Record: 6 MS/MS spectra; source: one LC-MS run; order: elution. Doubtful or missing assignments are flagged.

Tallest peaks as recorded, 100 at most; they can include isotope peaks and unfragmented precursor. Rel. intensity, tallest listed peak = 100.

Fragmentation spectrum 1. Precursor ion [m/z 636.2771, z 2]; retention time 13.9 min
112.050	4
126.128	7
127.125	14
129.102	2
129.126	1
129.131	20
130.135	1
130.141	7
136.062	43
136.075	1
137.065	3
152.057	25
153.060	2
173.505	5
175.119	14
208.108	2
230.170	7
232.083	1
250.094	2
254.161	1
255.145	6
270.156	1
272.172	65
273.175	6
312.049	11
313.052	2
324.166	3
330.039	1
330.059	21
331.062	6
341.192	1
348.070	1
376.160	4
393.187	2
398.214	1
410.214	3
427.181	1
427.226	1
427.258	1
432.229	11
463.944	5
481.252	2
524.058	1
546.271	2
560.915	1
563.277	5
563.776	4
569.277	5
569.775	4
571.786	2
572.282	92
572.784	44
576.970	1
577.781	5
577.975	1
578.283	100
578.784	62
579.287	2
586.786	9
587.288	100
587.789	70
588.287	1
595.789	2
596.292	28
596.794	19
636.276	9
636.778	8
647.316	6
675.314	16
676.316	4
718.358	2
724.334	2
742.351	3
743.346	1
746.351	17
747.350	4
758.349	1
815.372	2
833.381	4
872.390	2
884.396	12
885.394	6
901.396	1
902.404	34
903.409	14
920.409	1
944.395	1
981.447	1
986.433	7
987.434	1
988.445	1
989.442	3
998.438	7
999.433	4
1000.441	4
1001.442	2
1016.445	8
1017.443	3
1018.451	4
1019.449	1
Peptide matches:
1) [TMT6plex]-SDNEASS[Phospho]PR	99%
Calculated monoisotopic mass: 1270.5394 Da; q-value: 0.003; Source protein: Transcriptional repressor p66-beta (GATAD2B, Q8WXI9); Observed mass: 1270.540 Da; Order not fixed by the main ion series: S1-D2
Matched peaks:
126.13 → reporter ion
127.13 → reporter ion
129.13 → reporter ion
129.13 → reporter ion
130.14 → reporter ion
130.14 → reporter ion
175.12 → y1+
230.17 → intact tag
254.16 → y2-H2O+
255.15 → y2-NH3+
272.17 → y2+
273.18 → y2+ isotope
341.19 → y3-H3PO4+
432.23 → b2+
546.27 → b3+
587.29 → parent-H3PO4++
587.79 → parent-H3PO4++ isotope
588.29 → parent-H3PO4++ 2nd isotope
636.28 → parent++
636.78 → parent++ isotope
647.32 → a4+
675.31 → b4+
676.32 → b4+ isotope
718.36 → a5+
742.35 → y7-H3PO4+
746.35 → b5+
747.35 → b5+ isotope
815.37 → b6-H2O+
833.38 → b6+
902.40 → b7-H3PO4+
903.41 → b7-H3PO4+ isotope

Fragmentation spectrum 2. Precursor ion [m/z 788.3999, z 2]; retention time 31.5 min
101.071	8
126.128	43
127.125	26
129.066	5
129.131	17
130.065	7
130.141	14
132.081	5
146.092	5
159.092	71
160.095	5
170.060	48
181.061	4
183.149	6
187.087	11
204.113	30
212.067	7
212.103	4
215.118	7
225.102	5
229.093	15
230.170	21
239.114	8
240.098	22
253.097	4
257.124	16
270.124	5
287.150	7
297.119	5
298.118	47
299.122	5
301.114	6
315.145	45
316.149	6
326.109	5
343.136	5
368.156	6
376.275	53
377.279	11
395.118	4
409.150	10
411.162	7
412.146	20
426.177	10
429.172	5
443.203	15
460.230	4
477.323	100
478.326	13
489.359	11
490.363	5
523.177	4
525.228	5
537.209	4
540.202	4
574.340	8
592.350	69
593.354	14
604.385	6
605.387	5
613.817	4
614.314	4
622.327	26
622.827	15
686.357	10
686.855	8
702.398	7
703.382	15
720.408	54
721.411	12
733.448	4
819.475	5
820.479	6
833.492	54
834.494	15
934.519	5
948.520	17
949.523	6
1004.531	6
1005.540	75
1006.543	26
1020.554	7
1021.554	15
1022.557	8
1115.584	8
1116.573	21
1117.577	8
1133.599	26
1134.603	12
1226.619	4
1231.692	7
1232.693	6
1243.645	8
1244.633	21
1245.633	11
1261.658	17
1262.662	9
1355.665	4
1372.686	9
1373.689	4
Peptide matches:
1) WQQQGDLQDTK[TMT6plex]	99%
Calculated monoisotopic mass: 1574.7892 Da; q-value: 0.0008; Source protein: Secretogranin-1 (CHGB, P05060); Observed mass: 1574.785 Da; Order not fixed by the main ion series: W1-Q2
Matched peaks:
101.07 → immonium Q
126.13 → reporter ion
127.13 → reporter ion
129.13 → reporter ion
130.14 → reporter ion
159.09 → immonium W
160.10 → immonium W isotope
230.17 → intact tag
257.12 → internal QQ
287.15 → a2+
298.12 → b2-NH3+
299.12 → b2-NH3+ isotope
301.11 → internal QGD
315.15 → b2+
316.15 → b2+ isotope
376.28 → y1+
377.28 → y1+ isotope
426.18 → b3-NH3+
429.17 → internal QQGD
443.20 → b3+
477.32 → y2+
478.33 → y2+ isotope
574.34 → y3-H2O+
592.35 → y3+
593.35 → y3+ isotope
622.33 → y9-H2O++
622.83 → y9-H2O++ isotope
686.36 → y10-H2O++
686.86 → y10-H2O++ isotope
702.40 → y4-H2O+
703.38 → y4-NH3+
720.41 → y4+
721.41 → y4+ isotope
833.49 → y5+
834.49 → y5+ isotope
948.52 → y6+
949.52 → y6+ isotope
1005.54 → y7+
1006.54 → y7+ isotope
1115.58 → y8-H2O+
1116.57 → y8-NH3+
1117.58 → y8-NH3+ isotope
1133.60 → y8+
1134.60 → y8+ isotope
1243.65 → y9-H2O+
1244.63 → y9-NH3+
1245.63 → y9-NH3+ isotope
1261.66 → y9+
1262.66 → y9+ isotope
1372.69 → y10-NH3+
1373.69 → y10-NH3+ isotope

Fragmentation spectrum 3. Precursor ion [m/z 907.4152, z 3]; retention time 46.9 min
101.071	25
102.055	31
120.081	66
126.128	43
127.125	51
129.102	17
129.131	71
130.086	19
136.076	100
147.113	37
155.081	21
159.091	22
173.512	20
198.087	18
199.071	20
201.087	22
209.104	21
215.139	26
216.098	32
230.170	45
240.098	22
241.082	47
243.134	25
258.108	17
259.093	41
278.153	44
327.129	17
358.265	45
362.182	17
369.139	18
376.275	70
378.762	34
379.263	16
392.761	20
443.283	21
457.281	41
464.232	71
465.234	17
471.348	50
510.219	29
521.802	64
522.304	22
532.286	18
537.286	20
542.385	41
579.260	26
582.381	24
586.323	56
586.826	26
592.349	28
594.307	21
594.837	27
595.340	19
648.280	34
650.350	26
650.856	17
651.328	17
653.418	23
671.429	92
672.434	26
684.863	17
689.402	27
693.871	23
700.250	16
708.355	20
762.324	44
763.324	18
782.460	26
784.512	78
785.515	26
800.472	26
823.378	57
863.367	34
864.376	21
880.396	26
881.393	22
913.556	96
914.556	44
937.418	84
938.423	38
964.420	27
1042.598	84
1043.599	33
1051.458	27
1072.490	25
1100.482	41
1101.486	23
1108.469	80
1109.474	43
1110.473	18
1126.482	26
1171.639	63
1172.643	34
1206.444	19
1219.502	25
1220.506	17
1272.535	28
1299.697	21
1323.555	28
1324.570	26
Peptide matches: unknown
Observed mass: 2719.224 Da

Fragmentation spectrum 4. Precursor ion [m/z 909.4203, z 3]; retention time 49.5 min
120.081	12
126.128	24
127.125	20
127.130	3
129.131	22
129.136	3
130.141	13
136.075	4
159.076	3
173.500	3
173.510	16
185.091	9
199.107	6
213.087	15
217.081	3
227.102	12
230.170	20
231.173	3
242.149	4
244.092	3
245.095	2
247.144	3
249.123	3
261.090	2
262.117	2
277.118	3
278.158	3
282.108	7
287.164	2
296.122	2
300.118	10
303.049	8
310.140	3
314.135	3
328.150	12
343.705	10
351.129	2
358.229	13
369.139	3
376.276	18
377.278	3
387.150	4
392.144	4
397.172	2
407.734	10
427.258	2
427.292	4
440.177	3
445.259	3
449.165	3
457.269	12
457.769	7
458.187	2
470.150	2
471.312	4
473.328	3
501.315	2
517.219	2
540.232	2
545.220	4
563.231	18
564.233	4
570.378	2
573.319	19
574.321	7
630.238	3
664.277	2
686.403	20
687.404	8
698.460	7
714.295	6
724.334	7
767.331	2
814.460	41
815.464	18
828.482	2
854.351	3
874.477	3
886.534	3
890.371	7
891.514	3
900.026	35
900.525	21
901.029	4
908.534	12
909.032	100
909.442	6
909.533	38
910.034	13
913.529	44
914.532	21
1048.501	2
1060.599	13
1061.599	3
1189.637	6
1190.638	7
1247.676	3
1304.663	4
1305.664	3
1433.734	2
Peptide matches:
1) [TMT6plex]-QSQIQVFEDGADTTSPETPDSSAS	99%
Calculated monoisotopic mass: 2725.2405 Da; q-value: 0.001; Source protein: Dynactin subunit 1 (DCTN1, Q14203); Observed mass: 2725.239 Da; Order not fixed by the main ion series: G10-S15, P16-E17, P19-S24
Matched peaks:
120.08 → immonium F
126.13 → reporter ion
127.13 → reporter ion
127.13 → reporter ion
129.13 → reporter ion
129.14 → reporter ion
130.14 → reporter ion
159.08 → y2-H2O+
230.17 → intact tag
231.17 → intact tag isotope
244.09 → internal DGA
282.11 → internal PDS-H2O
296.12 → internal SPE-H2O
300.12 → internal PDS
310.14 → internal PET-H2O
314.14 → internal SPE
328.15 → internal PET
358.23 → b1+
387.15 → internal PDSS
392.14 → internal FED
445.26 → b2+
449.17 → internal FEDG
458.19 → internal PDSSA
540.23 → internal PETPD
545.22 → y6-H2O+
563.23 → y6+
564.23 → y6+ isotope
573.32 → b3+
574.32 → b3+ isotope
664.28 → y7+
686.40 → b4+
687.40 → b4+ isotope
814.46 → b5+
815.46 → b5+ isotope
890.37 → y9+
913.53 → b6+
914.53 → b6+ isotope
1060.60 → b7+
1061.60 → b7+ isotope
1189.64 → b8+
1190.64 → b8+ isotope
1304.66 → b9+
1305.66 → b9+ isotope

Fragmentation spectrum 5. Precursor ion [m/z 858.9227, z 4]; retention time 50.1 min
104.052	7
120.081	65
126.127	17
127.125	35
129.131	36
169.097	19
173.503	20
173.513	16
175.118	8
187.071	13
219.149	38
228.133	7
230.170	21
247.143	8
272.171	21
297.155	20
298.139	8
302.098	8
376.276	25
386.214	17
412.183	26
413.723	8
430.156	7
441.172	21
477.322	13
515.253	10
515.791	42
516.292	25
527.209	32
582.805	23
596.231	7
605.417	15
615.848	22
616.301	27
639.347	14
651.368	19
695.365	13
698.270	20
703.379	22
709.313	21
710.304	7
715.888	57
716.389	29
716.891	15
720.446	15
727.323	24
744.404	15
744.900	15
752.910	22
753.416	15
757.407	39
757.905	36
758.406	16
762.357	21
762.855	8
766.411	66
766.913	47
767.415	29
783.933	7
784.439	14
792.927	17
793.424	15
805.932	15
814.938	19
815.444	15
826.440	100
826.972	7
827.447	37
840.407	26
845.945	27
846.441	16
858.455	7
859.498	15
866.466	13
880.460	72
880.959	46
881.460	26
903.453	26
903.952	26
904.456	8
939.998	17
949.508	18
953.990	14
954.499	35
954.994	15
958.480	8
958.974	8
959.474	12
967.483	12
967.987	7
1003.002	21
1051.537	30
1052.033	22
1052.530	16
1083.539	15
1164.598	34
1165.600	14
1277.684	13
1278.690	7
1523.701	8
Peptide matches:
1) [TMT6plex]-AC[Carbamidomethyl]K[TMT6plex]PDLSAETPMFPGNGDEQPLTENPR with an M+3 precursor	50%
2) [TMT6plex]-AC[Carbamidomethyl]K[TMT6plex]PDLSAETPMFPGN[Deamidated]GDEQPLTENPR with an M+2 precursor	40%
Source protein: Pro-opiomelanocortin (POMC, P01189); Observed mass: 3431.662 Da (M+3 peak)
Matched peaks (first sequence):
104.05 → immonium M
120.08 → immonium F
126.13 → reporter ion
127.13 → reporter ion
129.13 → reporter ion
175.12 → y1+
230.17 → intact tag
272.17 → y2+
302.10 → internal GDE
386.21 → y3+
413.72 → y7++
430.16 → internal GDEQ
441.17 → internal PGNGD
515.25 → y4+
515.79 → b5++
516.29 → b5++ isotope
615.85 → b7++
616.30 → y5+
651.37 → b8++
715.89 → b9++
716.39 → b9++ isotope
716.89 → b9++ 2nd isotope
757.41 → b10-H2O++
757.91 → b10-H2O++ isotope
758.41 → b10-H2O++ 2nd isotope
762.36 → y14++
762.86 → y14++ isotope
766.41 → b10++
766.91 → b10++ isotope
767.42 → b10++ 2nd isotope
805.93 → b11-H2O++
814.94 → b11++
815.44 → b11++ isotope
826.44 → y7+
827.45 → y7+ isotope
880.46 → b12++
880.96 → b12++ isotope
881.46 → b12++ 2nd isotope
953.99 → b13++
954.50 → y8+
1083.54 → y9+
1523.70 → y14+

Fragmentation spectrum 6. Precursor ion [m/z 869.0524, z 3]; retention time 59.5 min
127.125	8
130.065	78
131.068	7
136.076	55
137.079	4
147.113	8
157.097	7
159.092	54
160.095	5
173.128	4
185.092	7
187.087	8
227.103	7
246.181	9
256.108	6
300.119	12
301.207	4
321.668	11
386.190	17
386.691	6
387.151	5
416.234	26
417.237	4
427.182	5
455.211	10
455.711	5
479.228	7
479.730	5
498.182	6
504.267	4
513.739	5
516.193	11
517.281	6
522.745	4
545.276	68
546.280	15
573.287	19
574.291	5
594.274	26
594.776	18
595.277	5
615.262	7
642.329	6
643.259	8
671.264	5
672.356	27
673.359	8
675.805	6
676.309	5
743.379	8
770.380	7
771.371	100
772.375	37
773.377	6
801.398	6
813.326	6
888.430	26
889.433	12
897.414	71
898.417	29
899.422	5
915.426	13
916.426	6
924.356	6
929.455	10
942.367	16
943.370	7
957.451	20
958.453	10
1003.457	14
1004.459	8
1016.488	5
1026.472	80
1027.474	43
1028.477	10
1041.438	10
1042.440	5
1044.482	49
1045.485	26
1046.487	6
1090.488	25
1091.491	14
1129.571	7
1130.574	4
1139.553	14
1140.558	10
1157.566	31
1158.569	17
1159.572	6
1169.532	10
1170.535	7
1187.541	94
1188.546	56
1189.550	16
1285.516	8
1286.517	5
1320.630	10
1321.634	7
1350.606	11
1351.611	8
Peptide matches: unidentified
Observed mass: 2604.135 Da

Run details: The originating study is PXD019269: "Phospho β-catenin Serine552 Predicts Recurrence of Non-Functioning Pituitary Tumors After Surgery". Sample species: Homo sapiens. Phosphoproteomic comparison of non-functioning pituitary neuroendocrine tumours grouped as non-invasive/non-recurrent, invasive and recurrent, aiming to find phosphorylation markers of recurrence after surgery. Tumour lysates were pooled per subgroup, TMT 4-plex labelled, combined, fractionated into 12 fractions and each fraction run in duplicate. SDS lysis of frozen tumour tissue, pooling per subgroup, trypsin digestion, TMT 4-plex labelling, basic pH RP fractionation into 12 fractions, TiO2 phosphopeptide enrichment; nanoLC-MS/MS on Orbitrap Fusion/Velos, HCD, data-dependent. Recorded for this sample: material: pituitary tumour tissue; clinical group: non-functioning pituitary tumour; extract: TiO2 phosphopeptide enrichment; tmt channels: non-invasive/non-recurrent (126), invasive (127, 129), recurrent (130); fraction: bRPLC fraction 7. Peptides were generated by digestion with trypsin. Spectra were acquired by HCD fragmentation.